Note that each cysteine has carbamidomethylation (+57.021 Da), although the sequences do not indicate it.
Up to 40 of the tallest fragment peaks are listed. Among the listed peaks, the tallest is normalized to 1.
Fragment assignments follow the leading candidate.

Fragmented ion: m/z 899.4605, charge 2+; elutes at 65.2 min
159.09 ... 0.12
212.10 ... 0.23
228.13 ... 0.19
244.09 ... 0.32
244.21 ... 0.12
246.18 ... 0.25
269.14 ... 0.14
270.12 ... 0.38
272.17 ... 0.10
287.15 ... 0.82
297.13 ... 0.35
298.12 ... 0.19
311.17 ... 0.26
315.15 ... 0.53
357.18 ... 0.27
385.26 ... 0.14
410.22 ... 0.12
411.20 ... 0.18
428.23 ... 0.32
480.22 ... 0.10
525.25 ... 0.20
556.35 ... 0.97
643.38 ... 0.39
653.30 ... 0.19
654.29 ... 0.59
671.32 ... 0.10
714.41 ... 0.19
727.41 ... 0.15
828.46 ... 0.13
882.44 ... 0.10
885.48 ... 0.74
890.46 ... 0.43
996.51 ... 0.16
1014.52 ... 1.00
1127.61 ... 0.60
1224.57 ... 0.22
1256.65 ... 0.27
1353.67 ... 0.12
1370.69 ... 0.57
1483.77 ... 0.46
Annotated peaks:
159.09 immonium W
212.10 int(PN)
228.13 int(LN)
244.09 int(NE)
246.18 y2
287.15 a2
297.13 b2-H2O
298.12 b2-NH3
311.17 int(PNV)
315.15 b2
357.18 int(LNE)
410.22 b3-H2O
411.20 b3-NH3
428.23 b3
525.25 b4-NH3
556.35 y5
643.38 y6
653.30 b5-H2O
654.29 b5-NH3
671.32 b5
714.41 y7
828.46 y8
885.48 y9
890.46 prec-H2O++
996.51 y10-H2O
1014.52 y10
1127.61 y11
1224.57 b11-H2O
1256.65 y12
1353.67 y13-NH3
1370.69 y13
1483.77 y14
Matches:
  QWLNEIEGNASPNVVK, firm, 99%
Calculated monoisotopic mass: 1796.9057 Da | Precursor error: +0.4 ppm | Cleavages seen: 11 of 15 | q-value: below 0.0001 | Measured neutral mass: 1796.906 Da

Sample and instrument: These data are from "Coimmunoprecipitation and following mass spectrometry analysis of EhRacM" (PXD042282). The specimen is from Entamoeba histolytica HM-1:IMSS. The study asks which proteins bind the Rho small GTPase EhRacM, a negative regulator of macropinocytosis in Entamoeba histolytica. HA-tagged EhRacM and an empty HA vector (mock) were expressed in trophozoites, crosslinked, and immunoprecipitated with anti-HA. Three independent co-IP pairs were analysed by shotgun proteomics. The sample: strain: HM-1:IMSS; material: trophozoites; genotype: HA-EhRacM overexpression; treatment: DSP crosslinking; medium: BIS medium; extract: anti-HA co-immunoprecipitation eluate. Digestion enzyme: trypsin. MS instrument: Orbitrap Fusion Lumos.